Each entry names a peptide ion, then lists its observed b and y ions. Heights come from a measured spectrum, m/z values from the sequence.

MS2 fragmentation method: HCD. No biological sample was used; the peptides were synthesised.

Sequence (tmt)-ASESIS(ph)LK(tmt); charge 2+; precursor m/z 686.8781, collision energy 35
376.276|10000 <y1>
301.207|7798 <b1>
489.360|6699 <y2>
517.282|6699 <b3>
604.314|5801 <b4>
388.239|3301 <b2>
717.398|3000 <b5>
656.358|600 <y3>

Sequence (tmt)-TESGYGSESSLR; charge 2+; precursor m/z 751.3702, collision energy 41
175.119|10000 <y1>
604.314|5000 <b4>
462.267|4900 <y4>
1042.480|4099 <y10>
767.377|3501 <b5>
824.399|3501 <b6>
460.260|3201 <b2>
911.431|2900 <b7>
331.218|2600 <b1>
1040.473|2100 <b8>
1171.523|1600 <y11>
547.292|1500 <b3>
288.203|1400 <y2>
955.448|1400 <y9>
735.363|1300 <y7>
1127.505|1200 <b9>
375.235|900 <y3>
1214.537|700 <b10>
898.427|600 <y8>
678.342|500 <y6>

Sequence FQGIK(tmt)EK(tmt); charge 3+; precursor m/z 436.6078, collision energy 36
516.845|10000 <y5 2+>
431.792|3301 <y3 2+>
376.276|3101 <y1>
505.318|1500 <y2>
276.134|1100 <b2>
488.334|1100 <y4 2+>
580.874|900 <y6 2+>
333.156|600 <b3>
803.498|300 <b5>

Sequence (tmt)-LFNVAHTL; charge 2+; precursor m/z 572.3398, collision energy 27
456.269|10000 <b6 2+>
506.793|9902 <b7 2+>
774.471|5298 <b5>
370.208|2500 <y3>
233.150|1200 <y2>
703.434|1200 <b4>
604.366|700 <b3>
441.246|400 <y4>
911.530|400 <b6>
343.254|300 <b1>
490.323|200 <b2>

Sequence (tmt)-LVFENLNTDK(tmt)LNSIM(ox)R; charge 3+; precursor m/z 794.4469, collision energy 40
343.254|10000 <b1>
442.323|7100 <b2>
175.119|4500 <y1>
718.434|3799 <b4>
832.477|3701 <b5>
589.391|3401 <b3>
945.561|1000 <b6>
1275.678|1000 <b9>
816.972|900 <b10 2+>
930.535|800 <b12 2+>
1059.604|700 <b7>
873.514|600 <b11 2+>
974.051|300 <b13 2+>
553.831|200 <y7 2+>
1030.593|200 <b14 2+>
1160.651|200 <b8>

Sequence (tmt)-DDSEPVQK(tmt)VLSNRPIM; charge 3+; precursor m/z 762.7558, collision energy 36
676.299|10000 <b4>
805.984|7998 <y12 2+>
679.372|6665 <b8 2+>
460.224|6001 <b2>
728.906|4666 <b9 2+>
785.448|3999 <b10 2+>
914.022|3999 <y14 2+>
345.197|3333 <b1>
830.455|2666 <y7>
360.195|2000 <y3>
547.256|2000 <b3>
707.924|2000 <y10 2+>
929.524|2000 <y8>
971.535|2000 <y15 2+>
630.339|1333 <y5>
643.894|1333 <y9 2+>
828.964|1333 <b11 2+>
872.420|1333 <b6>
885.986|1333 <b12 2+>
263.142|667 <y2>
516.296|667 <y4>
773.352|667 <b5>
870.506|667 <y13 2+>

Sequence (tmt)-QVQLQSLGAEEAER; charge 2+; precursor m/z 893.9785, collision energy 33
358.229|10000 <b1>
585.356|5498 <b3>
175.119|5298 <y1>
457.297|5000 <b2>
375.199|2800 <y3>
698.440|2800 <b4>
504.241|2700 <y4>
826.498|2500 <b5>
961.458|2300 <y9>
761.342|1899 <y7>
913.530|1700 <b6>
1330.660|1700 <y12>
1429.728|1700 <y13>
1089.517|1600 <y10>
1202.601|1600 <y11>
874.427|1100 <y8>
1026.615|1000 <b7>
1083.636|600 <b8>
1154.673|600 <b9>
1283.716|500 <b10>
304.162|400 <y2>
633.284|400 <y5>
704.321|400 <y6>
1412.758|400 <b11>
1483.795|200 <b12>

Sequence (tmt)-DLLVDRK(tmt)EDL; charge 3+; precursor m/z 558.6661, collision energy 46
458.281|10000 <b2>
345.197|9399 <b1>
571.365|8301 <b3>
785.461|2400 <b5>
445.269|1801 <y5 2+>
670.434|1801 <b4>
608.859|1700 <y8 2+>
471.285|1100 <b6 2+>
733.429|1000 <y4>
665.401|900 <y9 2+>
132.102|700 <y1>
941.562|500 <b6>
247.129|300 <y2>
502.782|200 <y6 2+>
552.317|200 <y7 2+>

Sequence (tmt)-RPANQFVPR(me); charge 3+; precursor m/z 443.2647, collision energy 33
521.803|10000 <b7 2+>
286.187|9600 <y2>
472.269|8599 <b6 2+>
532.324|7998 <y4>
385.256|7402 <y3>
398.735|5698 <b5 2+>
189.135|5400 <y1>
660.383|3201 <y5>
334.706|2400 <b4 2+>
386.271|1600 <b1>
942.516|1600 <y8>
471.761|1200 <y8 2+>
943.531|1000 <b6>
193.639|800 <b1 2+>
774.426|800 <y6>
554.361|700 <b3>
277.684|600 <b3 2+>
1042.599|600 <b7>
570.330|500 <b8 2+>
668.404|500 <b4>
143.597|400 <y2 2+>
193.132|400 <y3 2+>
330.695|300 <y5 2+>
796.463|300 <b5>
845.463|300 <y7>

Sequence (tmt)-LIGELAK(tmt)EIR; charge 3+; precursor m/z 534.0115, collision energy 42
288.203|10000 <y2>
656.916|6709 <b8 2+>
175.119|5923 <y1>
642.402|4868 <b4>
343.254|4343 <b1>
592.394|3289 <b7 2+>
629.390|2896 <y9 2+>
456.338|2106 <b2>
479.816|2106 <y6 2+>
513.360|1842 <b3>
713.458|1710 <b9 2+>
755.486|1710 <b5>
572.848|1578 <y8 2+>
1144.689|1053 <y8>
826.524|921 <b6>
1257.773|789 <y9>
845.541|526 <y5>
417.246|395 <y3>
958.625|395 <y6>
1087.667|395 <y7>
423.274|263 <y5 2+>
544.337|263 <y7 2+>

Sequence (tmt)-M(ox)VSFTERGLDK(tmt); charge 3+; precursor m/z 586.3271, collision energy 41
376.276|10000 <y1>
661.408|5498 <y4>
491.303|4700 <y2>
409.258|3401 <y5 2+>
690.888|2700 <y10 2+>
473.780|2500 <y6 2+>
597.838|1600 <y8 2+>
641.354|1500 <y9 2+>
604.387|1300 <y3>
377.206|800 <b1>
563.306|700 <b3>
524.303|500 <y7 2+>
710.374|500 <b4>
476.274|400 <b2>
811.422|200 <b5>
1281.700|200 <y9>
1047.600|100 <y7>

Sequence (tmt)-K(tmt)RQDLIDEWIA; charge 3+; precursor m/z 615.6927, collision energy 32
728.930|10000 <b8 2+>
821.969|4600 <b9 2+>
664.409|3899 <b7 2+>
493.811|1300 <b4 2+>
203.139|1100 <y2>
606.895|400 <b6 2+>
550.353|200 <b5 2+>

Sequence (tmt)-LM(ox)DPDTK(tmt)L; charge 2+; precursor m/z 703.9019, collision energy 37
802.487|10000 <y5>
590.407|5298 <y3>
605.317|3301 <b3>
343.254|2700 <b1>
489.360|1200 <y2>
917.514|900 <y6>
817.396|800 <b5>
490.290|400 <b2>
638.355|300 <b7 2+>
705.434|300 <y4>
1064.550|200 <y7>